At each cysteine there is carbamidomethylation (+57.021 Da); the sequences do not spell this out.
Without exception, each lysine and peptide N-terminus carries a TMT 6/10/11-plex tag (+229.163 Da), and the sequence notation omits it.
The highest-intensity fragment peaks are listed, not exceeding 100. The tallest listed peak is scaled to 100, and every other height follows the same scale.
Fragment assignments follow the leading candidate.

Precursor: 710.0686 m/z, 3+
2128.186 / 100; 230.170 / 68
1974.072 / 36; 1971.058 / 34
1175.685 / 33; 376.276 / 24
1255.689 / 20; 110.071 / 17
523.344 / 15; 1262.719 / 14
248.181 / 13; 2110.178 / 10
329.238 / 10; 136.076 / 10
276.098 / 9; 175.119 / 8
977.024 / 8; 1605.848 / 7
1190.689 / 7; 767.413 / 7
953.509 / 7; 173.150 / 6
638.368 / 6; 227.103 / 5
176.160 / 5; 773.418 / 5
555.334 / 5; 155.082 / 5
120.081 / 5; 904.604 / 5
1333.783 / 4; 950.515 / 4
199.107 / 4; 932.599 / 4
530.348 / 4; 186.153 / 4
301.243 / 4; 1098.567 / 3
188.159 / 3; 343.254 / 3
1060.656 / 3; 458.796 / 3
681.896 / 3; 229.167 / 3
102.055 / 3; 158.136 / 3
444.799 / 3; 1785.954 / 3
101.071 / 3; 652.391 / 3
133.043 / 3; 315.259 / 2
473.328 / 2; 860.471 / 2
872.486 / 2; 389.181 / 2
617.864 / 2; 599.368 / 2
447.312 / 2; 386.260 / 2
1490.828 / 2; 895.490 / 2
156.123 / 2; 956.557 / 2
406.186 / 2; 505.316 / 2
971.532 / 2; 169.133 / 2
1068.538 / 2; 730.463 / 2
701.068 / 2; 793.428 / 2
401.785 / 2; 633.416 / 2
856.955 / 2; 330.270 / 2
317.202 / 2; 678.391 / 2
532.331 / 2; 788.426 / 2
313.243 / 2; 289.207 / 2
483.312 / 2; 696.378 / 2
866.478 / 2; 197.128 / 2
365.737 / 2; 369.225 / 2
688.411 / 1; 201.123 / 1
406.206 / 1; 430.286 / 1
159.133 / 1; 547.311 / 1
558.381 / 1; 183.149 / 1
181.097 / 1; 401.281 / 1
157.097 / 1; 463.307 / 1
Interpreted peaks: 376.276 [y1], 523.344 [y2], 638.368 [y3], 767.413 [y4], 866.478 [y5], 953.509 [y6], 1068.538 [y7], 1785.954 [y11], 343.254 [b1], 401.281 [b3^2], 932.599 [b4], 1060.656 [b5], 1175.685 [b6], 1262.719 [b7], 1490.828 [b9], 1605.848 [b10], 315.259 [a1], 904.604 [a4], 2128.186 [parent], 101.071 [imm. Q], 102.055 [imm. E], 120.081 [imm. F], 230.170 [intact tag]
Best candidate: LKTMQDSVEDFK 99%
Mods: only the fixed ones; Molecular formula: C86[13C]12H161N18[15N]3O28S; Calculated mass: 2127.1854 Da; Precursor error: -0.7 ppm; Intensity explained: 48%; Backbone bonds with an ion: 10 of 11; Protein match: Keratin, type II cytoskeletal 4 (KRT4, P19013); Neutral mass: 2127.184 Da; Peptide ends: one end was not made by the enzyme; Stretches of unproven order: K2-T3

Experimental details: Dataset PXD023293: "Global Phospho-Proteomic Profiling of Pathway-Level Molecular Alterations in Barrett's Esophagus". Taxon: Homo sapiens. The sample: material: esophageal biopsy; multiplexed: Barrett's esophagus, paired adjacent normal and non-Barrett's control biopsies. The protein sample was treated with trypsin for digestion. Recorded on Q Exactive HF-X. The peak lists were processed by MaxQuant, which moves fragments of known charge to their 1+ m/z.